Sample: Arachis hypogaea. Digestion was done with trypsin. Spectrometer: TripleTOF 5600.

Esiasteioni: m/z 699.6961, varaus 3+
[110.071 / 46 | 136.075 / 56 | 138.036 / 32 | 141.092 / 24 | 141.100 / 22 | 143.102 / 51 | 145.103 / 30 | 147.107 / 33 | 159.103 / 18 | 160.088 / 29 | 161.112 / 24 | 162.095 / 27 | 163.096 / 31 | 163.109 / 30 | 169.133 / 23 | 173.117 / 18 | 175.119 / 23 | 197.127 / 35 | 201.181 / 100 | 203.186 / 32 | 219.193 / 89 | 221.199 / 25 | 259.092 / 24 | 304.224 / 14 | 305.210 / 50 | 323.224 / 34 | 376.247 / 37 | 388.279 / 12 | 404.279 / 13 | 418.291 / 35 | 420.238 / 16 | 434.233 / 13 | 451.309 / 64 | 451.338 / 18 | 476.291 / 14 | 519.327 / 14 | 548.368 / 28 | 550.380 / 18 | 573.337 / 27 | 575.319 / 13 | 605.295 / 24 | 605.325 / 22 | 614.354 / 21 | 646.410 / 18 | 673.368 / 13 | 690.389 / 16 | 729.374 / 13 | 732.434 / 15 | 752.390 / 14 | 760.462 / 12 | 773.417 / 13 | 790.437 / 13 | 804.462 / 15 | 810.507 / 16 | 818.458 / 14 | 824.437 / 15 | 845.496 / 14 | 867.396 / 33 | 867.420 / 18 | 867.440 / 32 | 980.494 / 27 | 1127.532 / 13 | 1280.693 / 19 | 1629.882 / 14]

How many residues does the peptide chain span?
It has 12 residues.

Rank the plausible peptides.
[+304.2054]-ANDFDLM[+15.9949]YEQVK[+304.2054] [0.99]

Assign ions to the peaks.
451.309 is y(1), 550.380 is y(2), 376.247 is b(1), 605.325 is b(3), 752.390 is b(4), 867.420 is b(5), 980.494 is b(6), 1127.532 is b(7), 136.075 is imm(Y), 305.210 is cleaved tag

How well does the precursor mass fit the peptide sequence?
The calculated m/z comes out at 699.6976, for an error of -2.1 ppm.